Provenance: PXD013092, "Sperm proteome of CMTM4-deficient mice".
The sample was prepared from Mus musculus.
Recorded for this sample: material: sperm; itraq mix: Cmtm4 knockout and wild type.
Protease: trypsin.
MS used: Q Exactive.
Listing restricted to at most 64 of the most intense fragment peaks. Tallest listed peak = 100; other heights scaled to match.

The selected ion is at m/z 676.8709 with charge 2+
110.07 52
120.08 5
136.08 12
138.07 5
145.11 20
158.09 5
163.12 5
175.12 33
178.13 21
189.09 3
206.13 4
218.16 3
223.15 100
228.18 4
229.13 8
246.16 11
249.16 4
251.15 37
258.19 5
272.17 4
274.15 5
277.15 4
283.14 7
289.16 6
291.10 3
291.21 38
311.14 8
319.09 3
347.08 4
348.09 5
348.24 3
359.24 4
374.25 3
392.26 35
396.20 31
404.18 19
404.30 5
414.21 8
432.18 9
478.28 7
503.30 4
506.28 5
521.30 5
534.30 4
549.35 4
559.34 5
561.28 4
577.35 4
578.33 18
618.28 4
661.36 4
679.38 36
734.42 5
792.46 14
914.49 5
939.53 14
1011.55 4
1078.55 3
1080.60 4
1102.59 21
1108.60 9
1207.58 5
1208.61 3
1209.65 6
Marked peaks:
mz,ion
110.07,imm H
120.08,imm F
136.08,imm Y
145.11,intact tag
223.15,a2
249.16,int. IY-28
251.15,b2
277.15,int. IY
283.14,int. YF-28
291.21,y1
311.14,int. YF
374.25,y2-18
392.26,y2
396.20,b3-18
414.21,b3
503.30,y3-18
521.30,y3
561.28,b4
578.33,y4
661.36,y5-18
679.38,y5
792.46,y6
939.53,y7
1102.59,y8
Call: HIYFITGETK(itraq4)
Estimated confidence: 0.99
Calculated mass: 1351.7258 Da | Cleavages seen: 8 of 9 | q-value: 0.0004 | Source protein: Heat shock protein HSP 90-alpha (Hsp90aa1, P07901) | Position in protein: 491-500 | Organism: Mus musculus | Observed mass: 1351.727 Da | Order not shown by the fragments: H1-I2